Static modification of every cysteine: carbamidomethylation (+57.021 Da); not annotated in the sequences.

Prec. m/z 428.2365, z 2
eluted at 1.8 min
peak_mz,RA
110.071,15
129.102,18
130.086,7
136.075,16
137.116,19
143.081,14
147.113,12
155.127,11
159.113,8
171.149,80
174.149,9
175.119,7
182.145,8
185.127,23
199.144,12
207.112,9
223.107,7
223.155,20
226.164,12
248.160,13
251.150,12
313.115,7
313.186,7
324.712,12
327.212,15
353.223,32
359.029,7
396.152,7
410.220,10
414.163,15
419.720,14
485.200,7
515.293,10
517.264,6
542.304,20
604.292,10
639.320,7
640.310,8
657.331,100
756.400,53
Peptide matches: {"VVDNTTAK[+8.0142]": "near certain"}
Calculated monoisotopic mass: 854.4589 Da | Mass error: -0.5 ppm | Explained intensity: 52% | Bonds covered: 6 of 7 | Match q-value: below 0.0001 | Precursor neutral mass: 854.458 Da | Order not shown by the fragments: N4-T5
Annotation:
657.33 y6+
171.15 a2+
756.40 y7+
542.30 y5+
137.12 y1-H2O+
327.21 y3+
419.72 parent-NH3++
199.14 b2+
226.16 y2+
155.13 y1+
640.31 y6-NH3+
639.32 y6-H2O+

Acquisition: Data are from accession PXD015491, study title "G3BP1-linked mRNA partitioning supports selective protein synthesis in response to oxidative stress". The analysed material came from Homo sapiens. The study asks how the stress granule nucleator G3BP1 partitions mRNAs and proteins under arsenite-induced oxidative stress in prostate cancer PC-3 cells. For proteomics, APEX proximity labelling compared heavy SILAC cells expressing APEX-G3BP1 with light SILAC cells expressing empty APEX vector, with or without arsenite. Biotinylated proteins were pulled down with streptavidin and the light and heavy samples were mixed per run. Recorded for this sample: strain: PC-3; material: cells; extract: streptavidin pull-down of APEX-biotinylated proteins; silac mix: light empty-vector APEX control and heavy APEX-G3BP1. enzyme=trypsin. Precursors were fragmented using HCD; instrument: Orbitrap Fusion Lumos.